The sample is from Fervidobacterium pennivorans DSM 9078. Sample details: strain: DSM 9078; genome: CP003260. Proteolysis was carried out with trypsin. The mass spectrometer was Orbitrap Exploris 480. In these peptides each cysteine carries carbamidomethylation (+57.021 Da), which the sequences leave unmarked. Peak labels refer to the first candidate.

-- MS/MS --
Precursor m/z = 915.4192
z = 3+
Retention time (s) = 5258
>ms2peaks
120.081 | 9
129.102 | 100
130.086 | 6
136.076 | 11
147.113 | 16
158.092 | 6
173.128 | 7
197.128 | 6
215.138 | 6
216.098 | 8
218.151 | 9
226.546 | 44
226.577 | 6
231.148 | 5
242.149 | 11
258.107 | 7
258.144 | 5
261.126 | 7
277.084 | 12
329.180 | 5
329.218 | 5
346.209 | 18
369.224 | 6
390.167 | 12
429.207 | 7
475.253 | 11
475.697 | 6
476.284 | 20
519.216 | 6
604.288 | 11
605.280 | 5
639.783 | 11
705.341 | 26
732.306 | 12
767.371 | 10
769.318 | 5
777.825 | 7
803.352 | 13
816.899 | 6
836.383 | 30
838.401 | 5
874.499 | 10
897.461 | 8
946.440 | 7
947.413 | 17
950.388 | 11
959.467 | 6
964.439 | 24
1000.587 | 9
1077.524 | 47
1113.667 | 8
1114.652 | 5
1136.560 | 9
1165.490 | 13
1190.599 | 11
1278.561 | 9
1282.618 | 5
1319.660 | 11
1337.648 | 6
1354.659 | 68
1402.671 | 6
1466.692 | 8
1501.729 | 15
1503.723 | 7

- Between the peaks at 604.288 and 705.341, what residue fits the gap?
  Difference 101.053, in line with threonine (T) (residue mass 101.048).

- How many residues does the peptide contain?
  24 residues in total.

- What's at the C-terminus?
  Lysine (K).

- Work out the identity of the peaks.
  y_1 147.11 | y_2 218.15 | y_3 346.21 | y_4 475.25 | y_5 604.29 | y_6 705.34 | y_7 836.38 | y_8 964.44 | y_9 1077.52 | y_10 1190.60 | y_11 1319.66 | y_12 1466.69 | b_4 429.21 | b_7 732.31 | b_8 803.35 | b_9 950.39 | b_9(2+) 475.70 | b_10(2+) 519.22 | b_11 1165.49 | b_12 1278.56 | b_12(2+) 639.78 | b_14(2+) 777.83 | y_1-H2O 129.10 | y_1-NH3 130.09 | y_3-NH3 329.18 | y_8-H2O 946.44 | y_8-NH3 947.41 | b_14-NH3(2+) 769.32 | a_2 158.09 | internal SQ 216.10 | internal QL 242.15 | internal EQ 258.11 | internal LM[Oxidation] 261.13 | internal M[Oxidation]E 277.08 | internal LM[Oxidation]E 390.17

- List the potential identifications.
  NAKDTSDAM[Oxidation]SQLM[Oxidation]EILQMTEEQAK, 0.99

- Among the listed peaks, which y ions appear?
  y1, y2, y3, y4, y5, y6, y7, y8, y9, y10, y11 and y12.

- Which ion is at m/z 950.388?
  The peak at m/z 950.388 is assigned to b_9, which represents the first 9 residues (NAKDTSDAM), charge 1+.

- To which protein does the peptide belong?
  DNA gyrase subunit A (gyrA, H9UC65), residues 414 to 437.